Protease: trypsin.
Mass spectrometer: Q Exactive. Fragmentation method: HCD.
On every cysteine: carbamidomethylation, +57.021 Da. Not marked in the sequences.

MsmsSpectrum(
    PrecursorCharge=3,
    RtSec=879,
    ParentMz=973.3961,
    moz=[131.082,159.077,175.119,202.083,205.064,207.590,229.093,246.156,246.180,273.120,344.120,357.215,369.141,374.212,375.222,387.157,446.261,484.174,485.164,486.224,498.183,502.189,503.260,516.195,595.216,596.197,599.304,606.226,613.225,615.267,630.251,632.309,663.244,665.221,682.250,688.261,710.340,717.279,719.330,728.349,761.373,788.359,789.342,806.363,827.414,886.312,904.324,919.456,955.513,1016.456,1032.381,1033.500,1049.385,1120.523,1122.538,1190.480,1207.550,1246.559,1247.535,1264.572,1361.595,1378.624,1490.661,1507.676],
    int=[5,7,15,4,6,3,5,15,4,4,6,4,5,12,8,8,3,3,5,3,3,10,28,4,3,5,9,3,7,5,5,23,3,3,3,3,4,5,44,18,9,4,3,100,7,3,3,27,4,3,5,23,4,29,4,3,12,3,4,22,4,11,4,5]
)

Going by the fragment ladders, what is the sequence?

Precursor neutral mass is 2917.166 Da (m/z 973.3961, charge state 3+).

In the y series, reading runs from the C-terminus and begins at water plus a proton (19.018):
y1 175.119: +156.101 = R
y2 246.156: +71.037 = A
y3 374.212: +128.056 = Q
y4 503.260: +129.048 = E
y5 632.309: +129.049 = E
y6 719.330: +87.021 = S
y7 806.363: +87.033 = S
y8 919.456: +113.093 = L/I
y9 1033.500: +114.044 = N
y10 1120.523: +87.023 = S
y11 1207.550: +87.027 = S
y12 1264.572: +57.022 = G
y13 1378.624: +114.052 = N
y14 1507.676: +129.052 = E
Beyond the last y ion, up to the whole peptide (MH+): 1410.50 = an unassigned stretch

b ladder, starting at 1.007 for a proton, read from the N-terminus:
b2 159.077: +158.070 = a gap consistent with A + S, or G + T
b3 273.120: +114.043 = N
b4 387.157: +114.037 = N
b5 502.189: +115.032 = D
b6 630.251: +128.062 = Q
b7 717.279: +87.028 = S
b 1049.385: +332.106 = an unassigned stretch

The complement of y 1507.676 lies 362.12 from b 1049.385: an unassigned stretch

From these steps alone: <158.070>NNDQS<332.106><362.12>ENGSSNLSSEEQAR. L = Leu or Ile.

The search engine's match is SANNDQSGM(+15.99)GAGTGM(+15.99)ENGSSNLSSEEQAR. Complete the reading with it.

SA accounts for the 158.070 gap (calc. 158.069).
GM(+15.99)GA accounts for the 332.106 gap (calc. 332.115).
GTGM(+15.99) accounts for the 362.12 gap (calc. 362.126).
Its calculated mass is 2917.169 Da, and the precursor gives 2917.166.

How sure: almost certain, 99%
Annotation:
y1	175.119
y2	246.156
y3	374.212
y4	503.260
y5	632.309
y6	719.330
y7	806.363
y8	919.456
y9	1033.500
y10	1120.523
y11	1207.550
y12	1264.572
y13	1378.624
y14	1507.676
b2	159.077
b3	273.120
b4	387.157
b5	502.189
b6	630.251
b7	717.279
b11	1049.385
y4-NH3	486.224
y5-NH3	615.267
y7-H2O	788.359
y7-NH3	789.342
y9-NH3	1016.456
y12-H2O	1246.559
y12-NH3	1247.535
y13-NH3	1361.595
y14-NH3	1490.661
b5-H2O	484.174
b5-NH3	485.164
b6-NH3	613.225
b9-NH3	904.324
b11-NH3	1032.381
a2	131.082
internal SN	202.083
internal GM(+15.99)	205.064
internal NN	229.093
internal NND	344.120